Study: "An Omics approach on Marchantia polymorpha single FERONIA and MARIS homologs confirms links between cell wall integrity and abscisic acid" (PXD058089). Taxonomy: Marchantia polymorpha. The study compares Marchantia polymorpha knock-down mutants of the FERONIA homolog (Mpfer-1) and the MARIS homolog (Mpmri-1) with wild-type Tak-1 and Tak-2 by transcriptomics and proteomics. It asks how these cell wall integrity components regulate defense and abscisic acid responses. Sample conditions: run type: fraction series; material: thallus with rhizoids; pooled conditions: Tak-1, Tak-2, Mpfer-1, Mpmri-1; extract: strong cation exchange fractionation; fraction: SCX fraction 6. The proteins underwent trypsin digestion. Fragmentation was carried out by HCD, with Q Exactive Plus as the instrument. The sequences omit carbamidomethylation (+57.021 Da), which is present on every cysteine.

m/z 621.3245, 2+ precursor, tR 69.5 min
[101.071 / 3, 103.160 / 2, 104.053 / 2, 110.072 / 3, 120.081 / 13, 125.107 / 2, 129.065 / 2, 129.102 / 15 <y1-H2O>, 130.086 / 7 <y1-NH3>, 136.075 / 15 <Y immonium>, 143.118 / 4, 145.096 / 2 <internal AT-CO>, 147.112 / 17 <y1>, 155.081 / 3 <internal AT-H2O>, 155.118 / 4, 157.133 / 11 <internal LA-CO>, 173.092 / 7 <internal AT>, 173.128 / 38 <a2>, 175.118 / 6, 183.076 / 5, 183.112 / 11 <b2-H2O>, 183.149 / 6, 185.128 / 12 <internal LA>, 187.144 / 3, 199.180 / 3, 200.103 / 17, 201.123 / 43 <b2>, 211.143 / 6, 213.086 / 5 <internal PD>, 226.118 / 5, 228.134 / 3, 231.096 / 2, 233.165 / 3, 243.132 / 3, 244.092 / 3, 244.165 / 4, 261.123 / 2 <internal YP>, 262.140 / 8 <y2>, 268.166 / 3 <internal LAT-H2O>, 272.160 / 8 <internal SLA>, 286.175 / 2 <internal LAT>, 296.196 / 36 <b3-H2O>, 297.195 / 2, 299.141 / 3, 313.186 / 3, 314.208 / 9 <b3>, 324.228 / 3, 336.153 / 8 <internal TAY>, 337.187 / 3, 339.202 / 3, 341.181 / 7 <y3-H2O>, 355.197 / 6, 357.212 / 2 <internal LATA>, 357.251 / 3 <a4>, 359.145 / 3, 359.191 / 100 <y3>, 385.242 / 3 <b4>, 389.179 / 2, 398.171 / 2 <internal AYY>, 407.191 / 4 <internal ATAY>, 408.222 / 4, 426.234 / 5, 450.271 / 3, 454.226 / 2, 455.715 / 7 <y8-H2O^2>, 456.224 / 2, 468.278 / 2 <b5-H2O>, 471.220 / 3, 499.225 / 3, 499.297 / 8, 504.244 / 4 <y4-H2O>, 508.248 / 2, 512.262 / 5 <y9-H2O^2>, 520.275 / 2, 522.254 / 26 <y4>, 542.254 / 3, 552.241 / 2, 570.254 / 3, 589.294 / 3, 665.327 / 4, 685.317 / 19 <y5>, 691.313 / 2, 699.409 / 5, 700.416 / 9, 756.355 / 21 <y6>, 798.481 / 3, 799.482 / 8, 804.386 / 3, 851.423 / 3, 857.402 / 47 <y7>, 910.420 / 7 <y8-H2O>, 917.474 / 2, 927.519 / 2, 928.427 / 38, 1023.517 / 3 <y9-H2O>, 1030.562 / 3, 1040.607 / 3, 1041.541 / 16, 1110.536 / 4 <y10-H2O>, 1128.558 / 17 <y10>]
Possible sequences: {"LSLATAYYPDK": "99%"}
Formula: C58H88N12O18
Calculated mass: 1240.6340 Da
Precursor mass error: +0.4 ppm
Cleavages seen: 10 of 10
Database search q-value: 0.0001
Order not shown by the fragments: none
Looks chimeric with: AQLEVTVPQVR, 2+, precursor 620.36. Ions: y1 175.118, b2 200.103, b3 313.186, y4 499.297, y6 699.409, y7 798.481, y8 927.519, y9 1040.607